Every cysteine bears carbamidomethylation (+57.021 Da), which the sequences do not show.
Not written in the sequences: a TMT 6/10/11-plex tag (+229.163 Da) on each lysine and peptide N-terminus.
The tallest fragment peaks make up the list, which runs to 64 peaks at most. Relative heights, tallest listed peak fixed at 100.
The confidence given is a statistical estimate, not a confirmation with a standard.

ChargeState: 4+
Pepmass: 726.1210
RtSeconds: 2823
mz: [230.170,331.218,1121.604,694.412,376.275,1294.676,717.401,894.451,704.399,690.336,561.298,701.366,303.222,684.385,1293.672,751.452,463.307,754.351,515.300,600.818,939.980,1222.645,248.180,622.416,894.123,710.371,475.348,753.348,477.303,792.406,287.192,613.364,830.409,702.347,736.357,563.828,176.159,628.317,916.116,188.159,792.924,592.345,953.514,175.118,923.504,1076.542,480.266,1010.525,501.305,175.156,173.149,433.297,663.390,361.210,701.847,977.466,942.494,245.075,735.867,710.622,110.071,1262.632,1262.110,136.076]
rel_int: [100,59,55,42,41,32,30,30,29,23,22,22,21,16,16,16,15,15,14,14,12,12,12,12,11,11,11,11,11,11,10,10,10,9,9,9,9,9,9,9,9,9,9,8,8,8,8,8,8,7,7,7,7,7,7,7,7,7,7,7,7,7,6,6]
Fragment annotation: y(1) +K at 376.275, y(2) +S at 463.307, y(3) +E at 592.345, y(4) +A at 663.390, y(8)^2 at 684.385, y(10)^2 +TD at 792.406, b(1) +M at 361.210, b(3) +AE at 561.298, b(4) +E at 690.336, b(6)^2 +LR at 480.266, y(18)-18^2 at 1262.110, y(18)-17^2 at 1262.632, b(6)-17 at 942.494, intact tag at 230.170
Putative peptide: MAEELRPM[Oxidation]DTDKESMAESK
Reliability: 55%
Other contenders: MAEELRPMDTDKESM[Oxidation]AESK - 40%
Protein: Protein O-GlcNAcase (Oga, Q9EQQ9); Organism: Mus musculus; Observed mass: 2900.455 Da

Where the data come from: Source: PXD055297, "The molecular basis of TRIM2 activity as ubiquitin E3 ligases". The study covers Homo sapiens and Mus musculus. Lysis, reduction/alkylation, SP3 trypsin digestion, TMT isobaric labelling, pooling, offline high pH reversed-phase fractionation; nanoLC C18 with DDA on Orbitrap Fusion Lumos, positive mode. Experimental condition: method: TMT isobaric labelling, high pH reversed-phase fractionation, nanoLC-MS/MS DDA; fraction: fraction 10. The proteins underwent trypsin digestion. Fragmentation was carried out by HCD.